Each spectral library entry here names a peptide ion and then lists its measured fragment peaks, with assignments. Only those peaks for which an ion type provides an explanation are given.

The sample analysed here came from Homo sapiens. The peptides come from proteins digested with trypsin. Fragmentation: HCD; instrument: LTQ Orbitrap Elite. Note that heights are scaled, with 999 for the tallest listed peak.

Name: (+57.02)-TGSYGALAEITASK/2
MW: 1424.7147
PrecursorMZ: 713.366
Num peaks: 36
129.102 173 y1-H2O
130.086 70 y1-NH3
131.082 999 a1
136.076 751 imm Y
147.113 119 y1
188.103 300 a2
197.129 81 internal-IT-H2O
198.087 296 b2-H2O
201.087 115 internal-AE
215.139 63 internal-IT
216.098 929 b2
221.092 120 internal-YG
234.145 336 y2
242.151 137 internal-GAL
275.135 96 a3
285.119 340 b3-H2O
292.129 109 internal-YGA
303.130 355 b3
305.182 224 y3
308.124 103 internal-GSY
313.188 148 internal-GALA
314.171 149 internal-LAE
385.209 114 internal-ALAE
406.230 454 y4
415.219 119 internal-AEIT
448.185 69 b4-H2O
519.313 184 y5
523.217 88 b5
594.252 121 b6
648.353 157 y6
719.393 246 y7
832.481 217 y8
903.510 103 y9
960.536 358 y10
1210.639 65 y12
1267.655 107 y13
Confidence in the match: strong